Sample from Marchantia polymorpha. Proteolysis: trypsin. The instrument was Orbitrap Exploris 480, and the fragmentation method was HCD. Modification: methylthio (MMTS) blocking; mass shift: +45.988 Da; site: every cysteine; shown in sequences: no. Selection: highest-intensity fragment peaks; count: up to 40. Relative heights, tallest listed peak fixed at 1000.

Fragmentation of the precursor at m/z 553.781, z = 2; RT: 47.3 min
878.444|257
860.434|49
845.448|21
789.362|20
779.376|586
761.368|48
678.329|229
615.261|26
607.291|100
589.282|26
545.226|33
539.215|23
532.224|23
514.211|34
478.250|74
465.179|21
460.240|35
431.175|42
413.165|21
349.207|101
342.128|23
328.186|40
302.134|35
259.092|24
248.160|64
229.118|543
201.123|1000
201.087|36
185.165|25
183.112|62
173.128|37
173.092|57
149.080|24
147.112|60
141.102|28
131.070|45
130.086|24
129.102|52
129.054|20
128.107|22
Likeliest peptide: DLVTAEETTK
Confidence in the match: 99%
PTMs: none; Molecular formula: C46H79N11O20; Monoisotopic mass: 1105.5503 Da; Matched intensity: 87%; Bond coverage: 8 of 9; Order taken from the database: D1-L2
Ions assigned:
129.102 → y1-H2O
130.086 → y1-NH3
147.112 → y1
173.092 → int(TA)
201.087 → int(AE)
201.123 → a2
229.118 → b2
248.160 → y2
259.092 → int(EE)
302.134 → int(TAE)
328.186 → b3
349.207 → y3
431.175 → int(TAEE)
460.240 → y4-H2O
478.250 → y4
589.282 → y5-H2O
607.291 → y5
678.329 → y6
761.368 → y7-H2O
779.376 → y7
860.434 → y8-H2O
878.444 → y8